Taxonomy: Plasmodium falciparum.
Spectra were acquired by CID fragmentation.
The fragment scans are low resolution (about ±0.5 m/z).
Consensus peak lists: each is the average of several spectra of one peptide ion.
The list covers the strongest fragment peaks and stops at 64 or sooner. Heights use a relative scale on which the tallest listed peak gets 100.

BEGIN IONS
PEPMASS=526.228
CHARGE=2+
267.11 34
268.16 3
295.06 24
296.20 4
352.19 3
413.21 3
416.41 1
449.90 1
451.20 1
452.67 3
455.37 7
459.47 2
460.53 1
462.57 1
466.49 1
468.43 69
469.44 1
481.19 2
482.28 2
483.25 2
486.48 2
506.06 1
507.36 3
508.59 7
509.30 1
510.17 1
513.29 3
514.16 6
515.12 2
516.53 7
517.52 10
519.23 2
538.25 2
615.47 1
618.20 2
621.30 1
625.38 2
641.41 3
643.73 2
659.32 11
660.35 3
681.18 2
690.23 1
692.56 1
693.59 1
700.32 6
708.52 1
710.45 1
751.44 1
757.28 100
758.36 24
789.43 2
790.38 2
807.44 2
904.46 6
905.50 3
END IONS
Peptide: FFGGETS[Phospho]VK
Probability correct: 85%
Not ruled out: FFGGET[Phospho]SVK, 10%
The peaks do not settle the modification site.
Mods: phosphorylation on S7; Residues the ladder does not order: G4-E5, S7-K9
Peak identities for the first candidate:
267.11,a2
295.06,b2
352.19,b3
413.21,y3
452.67,y8++
514.16,y4
515.12,y4 iso1
517.52,precursor-H2O++
538.25,b5
659.32,y7-H3PO4
660.35,y7-H3PO4 iso1
700.32,y6
757.28,y7
758.36,y7 iso1
807.44,b8-H3PO4
904.46,y8